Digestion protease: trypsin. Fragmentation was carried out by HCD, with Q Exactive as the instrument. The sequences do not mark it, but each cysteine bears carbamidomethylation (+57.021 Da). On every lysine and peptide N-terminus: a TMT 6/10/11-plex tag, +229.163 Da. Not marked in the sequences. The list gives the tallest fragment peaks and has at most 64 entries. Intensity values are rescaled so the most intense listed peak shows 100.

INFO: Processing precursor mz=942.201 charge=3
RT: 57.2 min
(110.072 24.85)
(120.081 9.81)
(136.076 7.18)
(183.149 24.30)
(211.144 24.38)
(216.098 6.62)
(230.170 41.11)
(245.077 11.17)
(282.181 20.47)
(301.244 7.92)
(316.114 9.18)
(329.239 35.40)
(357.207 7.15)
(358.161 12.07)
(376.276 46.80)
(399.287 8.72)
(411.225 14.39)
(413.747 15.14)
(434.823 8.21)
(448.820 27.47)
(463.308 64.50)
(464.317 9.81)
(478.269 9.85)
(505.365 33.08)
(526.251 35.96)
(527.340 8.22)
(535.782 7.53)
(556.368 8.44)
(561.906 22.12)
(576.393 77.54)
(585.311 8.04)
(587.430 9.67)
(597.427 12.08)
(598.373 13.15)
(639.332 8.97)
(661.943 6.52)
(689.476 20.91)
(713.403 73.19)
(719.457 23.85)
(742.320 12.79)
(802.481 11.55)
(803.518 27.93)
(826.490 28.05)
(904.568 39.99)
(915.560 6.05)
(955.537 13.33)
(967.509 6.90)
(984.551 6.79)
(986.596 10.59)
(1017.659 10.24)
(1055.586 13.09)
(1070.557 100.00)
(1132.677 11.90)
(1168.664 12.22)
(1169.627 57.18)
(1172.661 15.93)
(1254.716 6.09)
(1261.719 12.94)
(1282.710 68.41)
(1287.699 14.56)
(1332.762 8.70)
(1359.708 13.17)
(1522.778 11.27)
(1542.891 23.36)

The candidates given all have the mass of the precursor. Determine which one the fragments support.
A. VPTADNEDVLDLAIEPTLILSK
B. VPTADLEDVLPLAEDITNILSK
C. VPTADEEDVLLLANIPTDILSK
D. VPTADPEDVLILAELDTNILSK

Answer: B
Matched fragment ions of the b and y series: 8 for A, 20 for B, 8 for C and 13 for D.

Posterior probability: 99%
Fragment matches: int(LP-28) 183.149 | int(LP) 211.144 | int(TN) 216.098 | intact tag 230.170 | int(ED) 245.077 | int(PLA) 282.181 | a1 301.244 | int(AED) 316.114 | b1 329.239 | int(DLE) 358.161 | y1 376.276 | int(PLAE) 411.225 | y2 463.308 | int(PLAED) 526.251 | b3 527.340 | y3 576.393 | b4 598.373 | int(PLAEDI) 639.332 | y4 689.476 | b5 713.403 | y5 803.518 | b6 826.490 | y6 904.568 | b7 955.537 | y7 1017.659 | b8 1070.557 | y8 1132.677 | b9 1169.627 | a10 1254.716 | y9 1261.719 | b10 1282.710 | y10 1332.762 | y12 1542.891